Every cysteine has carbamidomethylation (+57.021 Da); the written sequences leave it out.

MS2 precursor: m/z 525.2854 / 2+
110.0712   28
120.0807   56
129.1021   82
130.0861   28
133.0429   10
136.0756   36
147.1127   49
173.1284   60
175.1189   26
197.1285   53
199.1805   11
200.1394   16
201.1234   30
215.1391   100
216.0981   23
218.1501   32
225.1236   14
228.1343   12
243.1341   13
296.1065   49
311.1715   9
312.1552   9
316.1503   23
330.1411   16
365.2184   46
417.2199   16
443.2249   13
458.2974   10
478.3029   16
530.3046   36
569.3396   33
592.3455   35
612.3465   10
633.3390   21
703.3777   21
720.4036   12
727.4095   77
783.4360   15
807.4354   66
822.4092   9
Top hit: ELSQNIFAK
Estimated probability: 99%
Mods: none
Theoretical neutral mass: 1048.5553 Da
Matched intensity: 56%
Bond coverage: 7 of 8
Assignments:
- 147.11: y1
- 218.15: y2
- 365.22: y3
- 478.30: y4
- 592.35: y5
- 720.40: y6
- 807.44: y7
- 243.13: b2
- 129.10: y1-H2O
- 130.09: y1-NH3
- 200.14: y2-H2O
- 201.12: y2-NH3
- 703.38: y6-NH3
- 225.12: b2-H2O
- 312.16: b3-H2O
- 215.14: a2
- 216.10: internal SQ
- 228.13: internal NI
- 330.14: internal SQN
- 443.22: internal LSQN
- 120.08: immonium F

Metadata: Cleaved with trypsin. MS instrument: Orbitrap Exploris 480 | fragmentation: HCD.